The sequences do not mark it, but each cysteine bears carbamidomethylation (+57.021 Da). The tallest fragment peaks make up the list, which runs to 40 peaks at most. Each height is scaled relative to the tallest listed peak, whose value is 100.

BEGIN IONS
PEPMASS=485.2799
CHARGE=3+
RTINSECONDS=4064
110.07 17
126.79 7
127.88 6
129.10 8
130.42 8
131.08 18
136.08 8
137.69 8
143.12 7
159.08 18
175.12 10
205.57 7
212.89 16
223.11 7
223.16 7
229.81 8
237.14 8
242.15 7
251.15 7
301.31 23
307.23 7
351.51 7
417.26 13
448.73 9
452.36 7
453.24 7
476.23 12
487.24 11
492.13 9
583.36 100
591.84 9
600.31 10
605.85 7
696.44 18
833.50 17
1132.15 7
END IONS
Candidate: TGISYVHIPPLRT - good
Mods: none | Elemental formula: C67H108N18O18 | Calculated monoisotopic mass: 1452.8089 Da | Matched intensity: 55% | Bonds covered: 5 of 12 | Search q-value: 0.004 | From protein: Inter-alpha-trypsin inhibitor heavy chain H6 (ITIH6, Q6UXX5) | Precursor neutral mass: 1452.818 Da | Peptide ends: one end was not made by the enzyme | Order not shown by the fragments: T1-G2, S4-V6, P9-T13
Assigned peaks: y5 583.36, y6 696.44, y7 833.50, y7^2 417.26, y10^2 591.84, b2 159.08, a2 131.08, internal HI-CO 223.16, internal VH 237.14, internal HI 251.15, internal SYVH 487.24, imm(H) 110.07, imm(Y) 136.08

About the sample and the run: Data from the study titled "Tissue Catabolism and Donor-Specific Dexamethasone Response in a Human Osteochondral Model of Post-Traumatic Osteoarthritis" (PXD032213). The analysed material came from Homo sapiens. The sample: material: articular cartilage; clinical group: normal (Collins grade 0-1); treatment: no treatment; time: 21 days culture; medium: low-glucose phenol red-free DMEM. Proteolytic enzyme: trypsin. Mass spectrometer: Q Exactive HF-X. Fragmentation method: HCD.